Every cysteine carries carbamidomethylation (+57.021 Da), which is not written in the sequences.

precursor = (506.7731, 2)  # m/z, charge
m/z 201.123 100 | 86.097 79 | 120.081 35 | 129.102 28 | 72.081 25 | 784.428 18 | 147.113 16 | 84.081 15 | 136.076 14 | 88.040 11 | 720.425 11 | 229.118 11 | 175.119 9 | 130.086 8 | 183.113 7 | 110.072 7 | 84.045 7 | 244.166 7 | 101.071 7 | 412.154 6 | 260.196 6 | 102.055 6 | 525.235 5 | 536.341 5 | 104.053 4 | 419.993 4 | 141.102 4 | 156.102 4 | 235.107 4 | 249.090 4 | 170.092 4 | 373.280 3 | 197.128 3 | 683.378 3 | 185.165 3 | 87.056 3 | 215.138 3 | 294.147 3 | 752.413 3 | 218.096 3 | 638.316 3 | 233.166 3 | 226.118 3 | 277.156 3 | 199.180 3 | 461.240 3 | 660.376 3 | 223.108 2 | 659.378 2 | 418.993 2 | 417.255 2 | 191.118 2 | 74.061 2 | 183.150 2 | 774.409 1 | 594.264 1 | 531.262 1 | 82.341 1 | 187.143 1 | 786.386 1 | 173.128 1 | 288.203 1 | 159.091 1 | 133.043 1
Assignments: 147.113 = y1 | 260.196 = y2 | 373.280 = y3 | 536.341 = y4 | 683.378 = y5 | 784.428 = y6 | 229.118 = b2 | 129.102 = y1-H2O | 130.086 = y1-NH3 | 720.425 = y6-CH4SO | 88.040 = a1 | 201.123 = a2 | 187.143 = int IT-CO | 197.128 = int IT-H2O | 215.138 = int IT | 249.090 = int TM[Oxidation] | 277.156 = int YL | 412.154 = int TM[Oxidation]Y | 525.235 = int ITM[Oxidation]Y | 74.061 = immonium T | 84.081 = immonium K-NH3 | 86.097 = immonium L/I | 104.053 = immonium M | 136.076 = immonium Y
Ranked matches:
1. DITM[Oxidation]YLIK (99%)
Formula: C46H77N9O14S
Precursor error: +0.6 ppm
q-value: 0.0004
Source protein: Actin-related protein 2 (100114960, A0A7M7IVT2)
Position in protein: 200-207
Species: Nasonia vitripennis
Observed mass: 1011.532 Da
Order not fixed by the main ion series: D1-I2

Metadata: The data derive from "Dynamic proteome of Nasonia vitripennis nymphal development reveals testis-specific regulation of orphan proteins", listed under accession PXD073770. Origin (species): Nasonia vitripennis. Proteins were cut into peptides with trypsin. The experiment used Q Exactive HF as its mass spectrometer.